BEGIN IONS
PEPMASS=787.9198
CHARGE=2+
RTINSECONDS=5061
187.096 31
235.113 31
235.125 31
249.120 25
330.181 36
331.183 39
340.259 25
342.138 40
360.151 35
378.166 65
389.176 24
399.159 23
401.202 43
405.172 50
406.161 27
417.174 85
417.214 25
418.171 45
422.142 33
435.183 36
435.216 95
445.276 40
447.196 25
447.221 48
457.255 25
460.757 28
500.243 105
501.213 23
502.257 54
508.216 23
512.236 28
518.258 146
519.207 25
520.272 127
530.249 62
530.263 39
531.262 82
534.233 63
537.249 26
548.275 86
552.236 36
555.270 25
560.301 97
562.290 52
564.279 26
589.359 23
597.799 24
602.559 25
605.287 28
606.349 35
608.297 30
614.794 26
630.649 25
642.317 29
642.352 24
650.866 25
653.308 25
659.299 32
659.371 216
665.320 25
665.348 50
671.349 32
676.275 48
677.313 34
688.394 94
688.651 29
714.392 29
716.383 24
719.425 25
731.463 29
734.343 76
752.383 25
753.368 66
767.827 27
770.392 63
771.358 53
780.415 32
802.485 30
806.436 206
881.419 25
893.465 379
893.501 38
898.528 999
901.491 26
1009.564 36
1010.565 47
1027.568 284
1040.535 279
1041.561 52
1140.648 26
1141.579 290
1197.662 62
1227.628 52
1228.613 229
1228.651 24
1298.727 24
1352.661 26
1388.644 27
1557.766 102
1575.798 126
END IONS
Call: EFTGLEPIVSDVIR
Confidence: high
Runners-up: none
Modified residues: none
Molecular formula: C71H115N17O23
Mass error: -6.4 ppm
Bond coverage: 6 of 13
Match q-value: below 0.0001
Source protein: Cochlin (COCH, Q5EA64)
Species: Bos taurus
Neutral mass: 1573.825 Da
Peak annotations: y8 at 898.528 | y9 at 1027.568 | a5 at 520.272 | y6 at 688.394 | b5 at 548.275 | b4-H2O at 417.174 | b3 at 378.166 | y11 at 1197.662 | y9-NH3 at 1010.565 | internal TGLE at 401.202 | b5-H2O at 530.263 | y9-H2O at 1009.564 | b4 at 435.183 | b3-H2O at 360.151 | b6 at 677.313 | b6-H2O at 659.299 | y13-H2O++ at 714.392 | y10 at 1140.648 | a2 at 249.120 | y12 at 1298.727

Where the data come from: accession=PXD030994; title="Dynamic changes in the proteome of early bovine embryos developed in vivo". Sample species: Bos taurus. Embryo pools lysed, reduced, alkylated and Trypsin/LysC digested with PreOmics iST kit; one embryo-equivalent (~300 ng) on Aurora C18 nanoLC column, 120 min gradient, timsTOF Pro DDA-PASEF; spectral counting quantification. Enzymatic digestion was performed using trypsin. Measured on timsTOF Pro.